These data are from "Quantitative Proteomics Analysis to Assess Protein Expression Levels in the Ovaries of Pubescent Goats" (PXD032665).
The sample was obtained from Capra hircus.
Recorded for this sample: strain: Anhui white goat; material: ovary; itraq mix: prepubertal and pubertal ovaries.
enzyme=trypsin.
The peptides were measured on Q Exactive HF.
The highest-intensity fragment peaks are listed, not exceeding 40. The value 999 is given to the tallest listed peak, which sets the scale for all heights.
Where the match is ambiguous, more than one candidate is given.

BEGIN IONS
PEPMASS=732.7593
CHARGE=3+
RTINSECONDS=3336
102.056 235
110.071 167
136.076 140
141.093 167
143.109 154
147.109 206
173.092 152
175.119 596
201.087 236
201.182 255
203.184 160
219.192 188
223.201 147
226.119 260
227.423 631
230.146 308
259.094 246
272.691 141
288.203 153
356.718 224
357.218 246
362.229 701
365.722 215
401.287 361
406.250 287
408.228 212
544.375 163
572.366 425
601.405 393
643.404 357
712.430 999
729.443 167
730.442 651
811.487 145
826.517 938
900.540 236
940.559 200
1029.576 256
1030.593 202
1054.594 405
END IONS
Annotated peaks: 175.12 y1, 288.20 y2, 401.29 y3, 601.41 y5, 826.52 y7, 940.56 y8, 1054.59 y9, 362.23 b1, 572.37 b3, 643.40 b4, 730.44 b5, 900.54 b7, 1029.58 b8, 356.72 y6-17(2+), 712.43 b5-18, 811.49 b6-18, 544.38 a3, 173.09 internal-AE-28, 201.09 internal-AE, 226.12 internal-PQ, 102.06 imm. E
Best hit: [+304.2054]-GPIASVAELNNPQSILLR - almost certain
Mods: an iTRAQ 8-plex tag on the N-terminus
Chemical formula: C90[13C]7H166N27[15N]O29
Mass error: -0.9 ppm
Cleavages seen: 13 of 17
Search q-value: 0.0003
Order not shown by the fragments: P2-I3, V6-A7, P12-Q13, S14-I15